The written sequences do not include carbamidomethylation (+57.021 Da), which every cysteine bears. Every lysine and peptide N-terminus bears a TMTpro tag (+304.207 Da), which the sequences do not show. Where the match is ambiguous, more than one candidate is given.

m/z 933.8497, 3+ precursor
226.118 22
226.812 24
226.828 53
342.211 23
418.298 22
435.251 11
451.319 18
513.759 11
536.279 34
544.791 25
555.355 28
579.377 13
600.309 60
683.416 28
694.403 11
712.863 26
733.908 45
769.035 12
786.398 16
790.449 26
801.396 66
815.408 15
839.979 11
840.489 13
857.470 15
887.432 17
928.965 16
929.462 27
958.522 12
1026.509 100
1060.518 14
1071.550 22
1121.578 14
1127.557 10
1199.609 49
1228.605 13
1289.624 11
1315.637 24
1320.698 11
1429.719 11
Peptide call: WKDLDAEIVYTYDQK
Chance of being right: 0.99
PTMs: only the fixed ones
Elemental formula: C111[13C]21H202N22[15N]6O37
Theoretical neutral mass: 2798.5312 Da
Precursor mass error: -1.4 ppm
Explained intensity: 17%
Cleavages seen: 8 of 14
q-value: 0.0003
Organism: Bdellovibrio bacteriovorus
Residues the ladder does not order: W1-E7
Fragment ions: {"451.32": "y_1", "579.38": "y_2", "694.40": "y_3", "733.91": "b_7^2+", "790.45": "b_8^2+", "839.98": "b_9^2+", "857.47": "y_4", "958.52": "y_5", "1121.58": "y_6"}
Probable second peptide in the scan: LHQWSDQPQFGLDFDNALSTTPQPNTWQR (4+), giving b_2 555.36, b_3 683.42, y_6 801.40, y_7 929.46, y_8 1026.51, b_6 1071.55, y_9 1127.56, b_7 1199.61, y_10 1228.61, y_11 1315.64

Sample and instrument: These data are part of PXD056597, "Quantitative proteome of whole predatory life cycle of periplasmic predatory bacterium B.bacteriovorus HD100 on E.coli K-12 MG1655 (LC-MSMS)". In terms of species, the sample is from Bdellovibrio bacteriovorus HD100. Cell pellets boiled in SDS/DTT, SP3 cleanup, trypsin digestion, TMTpro 18-plex labelling with pooled reference, high-pH reversed-phase prefractionation into 9 pools, nano-LC C18 DDA on Orbitrap with HCD. Sample details: strain: HD100 and K-12 MG1655; material: cell pellet; genotype: wild type; medium: Ca/HEPES buffer. The sample was digested using trypsin. MS used: Orbitrap Fusion Lumos.